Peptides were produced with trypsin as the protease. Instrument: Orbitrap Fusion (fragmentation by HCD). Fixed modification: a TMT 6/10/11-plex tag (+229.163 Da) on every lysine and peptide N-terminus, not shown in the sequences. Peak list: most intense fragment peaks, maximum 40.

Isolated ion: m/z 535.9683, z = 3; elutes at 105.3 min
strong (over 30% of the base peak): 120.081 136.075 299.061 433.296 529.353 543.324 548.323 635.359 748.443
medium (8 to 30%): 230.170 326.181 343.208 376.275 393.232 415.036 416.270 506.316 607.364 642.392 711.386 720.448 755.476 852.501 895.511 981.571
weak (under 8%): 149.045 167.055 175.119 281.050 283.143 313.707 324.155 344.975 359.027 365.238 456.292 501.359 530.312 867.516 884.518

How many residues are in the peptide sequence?
A total of 9 residues.

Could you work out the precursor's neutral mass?
The value is 1604.883 Da, the product of (m/z − 1.00728) and 3.

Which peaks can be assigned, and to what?
376.275 -> y(1) +K, 433.296 -> y(2) +G, 548.323 -> y(3) +D, 711.386 -> y(4) +Y, 393.232 -> b(1) +Y, 506.316 -> b(2) +I, 635.359 -> b(3) +E, 748.443 -> b(4) +L, 895.511 -> b(5) +F, 416.270 -> y(2)-NH3, 530.312 -> y(3)-H2O, 365.238 -> a(1), 607.364 -> a(3), 720.448 -> a(4), 867.516 -> a(5), 120.081 -> Imm-F, 136.075 -> Imm-Y, 230.170 -> cleaved tag

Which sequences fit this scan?
- YIELFYDGK, confident, 99%
Apparently also in the isolation window: SVLPPELVSLPAR [z=3] - 175.119 -> y(1), 343.208 -> y(3), 456.292 -> y(4), 529.353 -> b(3), 543.324 -> y(5), 642.392 -> y(6), 755.476 -> y(7), 852.501 -> b(6), 884.518 -> y(8), 981.571 -> y(9)